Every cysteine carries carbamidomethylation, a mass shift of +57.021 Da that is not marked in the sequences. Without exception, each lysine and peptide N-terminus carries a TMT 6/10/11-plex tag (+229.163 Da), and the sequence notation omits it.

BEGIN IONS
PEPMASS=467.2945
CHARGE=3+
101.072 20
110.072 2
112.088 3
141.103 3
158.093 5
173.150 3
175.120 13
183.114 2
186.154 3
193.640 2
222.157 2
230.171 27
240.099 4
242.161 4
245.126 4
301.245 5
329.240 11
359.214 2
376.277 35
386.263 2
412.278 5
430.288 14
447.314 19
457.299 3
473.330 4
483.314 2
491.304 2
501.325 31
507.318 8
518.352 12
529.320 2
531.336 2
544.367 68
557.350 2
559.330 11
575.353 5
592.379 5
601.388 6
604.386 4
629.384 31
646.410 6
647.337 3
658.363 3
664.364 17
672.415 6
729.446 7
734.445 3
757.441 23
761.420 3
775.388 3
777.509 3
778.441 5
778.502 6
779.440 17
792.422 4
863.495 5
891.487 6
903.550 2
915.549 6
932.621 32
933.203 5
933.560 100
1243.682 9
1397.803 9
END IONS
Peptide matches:
1. VTAQQVPAK (confidence 0.99)
Modifications: only the fixed ones
Formula: C57[13C]8H112N14[15N]2O17
Monoisotopic mass: 1398.8600 Da
Neutral mass: 1398.862 Da
Order taken from the database: none
Peak identities: y(1) 376.277, y(2) 447.314, y(3) 544.367, b(1) 329.240, b(2) 430.288, b(3) 501.325, b(4) 629.384, b(5) 757.441, b(2)-H2O 412.278, b(3)-H2O 483.314, a(1) 301.245, a(3) 473.330, a(4) 601.388, a(5) 729.446, imm(Q) 101.072, whole tag 230.171

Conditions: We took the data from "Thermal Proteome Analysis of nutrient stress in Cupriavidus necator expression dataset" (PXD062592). Source organism: Cupriavidus necator H16. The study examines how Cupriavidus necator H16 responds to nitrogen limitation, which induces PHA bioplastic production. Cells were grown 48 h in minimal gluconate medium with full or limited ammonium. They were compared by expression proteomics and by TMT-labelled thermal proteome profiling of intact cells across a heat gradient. Sample conditions: strain: H16; material: cells. The sample was digested using trypsin. For these measurements the instrument was Q Exactive. Fragment peaks have been charge-reduced to 1+ wherever their charge could be determined.